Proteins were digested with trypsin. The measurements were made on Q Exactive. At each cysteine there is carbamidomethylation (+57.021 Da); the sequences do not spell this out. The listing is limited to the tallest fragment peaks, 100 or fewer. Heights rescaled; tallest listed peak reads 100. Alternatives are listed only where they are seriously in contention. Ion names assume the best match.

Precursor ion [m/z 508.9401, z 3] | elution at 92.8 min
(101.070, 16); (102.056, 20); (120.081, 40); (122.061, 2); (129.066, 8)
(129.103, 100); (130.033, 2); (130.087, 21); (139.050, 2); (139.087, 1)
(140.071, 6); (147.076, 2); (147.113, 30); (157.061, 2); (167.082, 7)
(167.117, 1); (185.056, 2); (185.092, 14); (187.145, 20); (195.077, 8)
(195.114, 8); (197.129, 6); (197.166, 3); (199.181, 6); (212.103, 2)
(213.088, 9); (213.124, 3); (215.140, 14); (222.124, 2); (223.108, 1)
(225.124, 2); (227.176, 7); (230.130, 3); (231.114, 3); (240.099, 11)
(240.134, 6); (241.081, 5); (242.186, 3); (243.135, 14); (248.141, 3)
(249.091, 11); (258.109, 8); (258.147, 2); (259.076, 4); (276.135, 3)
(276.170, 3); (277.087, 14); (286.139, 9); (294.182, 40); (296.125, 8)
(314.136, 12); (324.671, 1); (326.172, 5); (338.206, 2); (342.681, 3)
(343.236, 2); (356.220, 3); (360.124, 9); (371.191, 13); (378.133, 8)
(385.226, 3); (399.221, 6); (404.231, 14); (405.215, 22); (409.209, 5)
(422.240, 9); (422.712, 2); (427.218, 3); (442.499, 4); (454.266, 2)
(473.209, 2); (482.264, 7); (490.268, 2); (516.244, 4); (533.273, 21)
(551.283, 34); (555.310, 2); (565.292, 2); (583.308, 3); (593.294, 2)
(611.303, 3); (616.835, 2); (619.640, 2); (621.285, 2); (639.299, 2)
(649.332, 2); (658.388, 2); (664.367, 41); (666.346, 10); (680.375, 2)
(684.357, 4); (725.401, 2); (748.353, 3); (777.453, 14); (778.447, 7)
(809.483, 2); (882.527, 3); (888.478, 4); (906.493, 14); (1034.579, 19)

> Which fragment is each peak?
147.113 y1, 294.182 y2, 422.240 y3, 551.283 y4, 664.367 y5, 777.453 y6, 906.493 y7, 1034.579 y8, 277.087 b2, 378.133 b3, 748.353 b6, 129.103 y1-H2O, 130.087 y1-NH3, 276.170 y2-H2O, 404.231 y3-H2O, 405.215 y3-NH3, 533.273 y4-H2O, 888.478 y7-H2O, 680.375 y11-H2O 2+, 213.088 b2-CH4SO, 259.076 b2-H2O, 314.136 b3-CH4SO, 360.124 b3-H2O, 427.218 b4-CH4SO, 473.209 b4-H2O, 555.310 b5-CH4SO, 684.357 b6-CH4SO, 422.712 b7-NH3 2+, 249.091 a2, 187.145 int TI-CO, 197.129 int TI-H2O, 199.181 int LL-CO, 215.140 int TI, 225.124 int EL-H2O, 227.176 int LL, 240.099 int EQ-H2O, 240.134 int KE-H2O, 242.186 int IK, 243.135 int EL, 248.141 int QF-CO, 258.109 int EQ, 258.147 int KE, 276.135 int QF, 338.206 int ELL-H2O, 343.236 int TIK, 356.220 int ELL, 371.191 int LEQ, 101.070 Q immonium, 102.056 E immonium, 120.081 F immonium

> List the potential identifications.
M(ox)ETIKELLEQFK
Probability: 0.99

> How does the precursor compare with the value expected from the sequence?
theoretical_mz=508.9375; error=+5.2 ppm.

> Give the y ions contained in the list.
y1, y2, y3, y4, y5, y6, y7 and y8.